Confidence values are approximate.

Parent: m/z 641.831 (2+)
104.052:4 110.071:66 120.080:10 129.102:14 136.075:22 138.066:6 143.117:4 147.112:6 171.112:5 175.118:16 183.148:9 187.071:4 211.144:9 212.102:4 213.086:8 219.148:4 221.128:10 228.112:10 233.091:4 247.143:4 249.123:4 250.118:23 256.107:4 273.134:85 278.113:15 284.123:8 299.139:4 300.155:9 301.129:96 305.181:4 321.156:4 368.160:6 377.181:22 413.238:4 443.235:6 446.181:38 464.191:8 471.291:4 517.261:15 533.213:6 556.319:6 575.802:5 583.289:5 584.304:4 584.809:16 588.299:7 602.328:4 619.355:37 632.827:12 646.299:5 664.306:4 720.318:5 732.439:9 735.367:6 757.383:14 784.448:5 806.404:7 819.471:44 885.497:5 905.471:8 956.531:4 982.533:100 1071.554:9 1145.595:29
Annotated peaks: 110.071 imm. H | 136.075 imm. Y | 175.118 y1 | 183.148 int. LP-CO | 211.144 int. LP | 273.134 a2 | 301.129 b2 | 321.156 y2-NH3 | 446.181 b3-H2O | 464.191 b3 | 533.213 b4-H2O | 602.328 y5-NH3 | 619.355 y5 | 632.827 prec-H2O^2 | 646.299 b5-H2O | 664.306 b5 | 732.439 y6 | 819.471 y7 | 982.533 y8 | 1145.595 y9
Proposed peptide: HYYSLPIAYR
Confidence in the match: 99%
Calculated monoisotopic mass: 1281.6506 Da | Matched intensity: 65% | Bond coverage: 6 of 9 | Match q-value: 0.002 | Measured neutral mass: 1281.647 Da | Residues the ladder does not order: P6-Y9

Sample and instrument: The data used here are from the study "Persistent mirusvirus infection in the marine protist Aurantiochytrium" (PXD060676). The peptides result from digestion with trypsin. Setup: Orbitrap Fusion Lumos, HCD.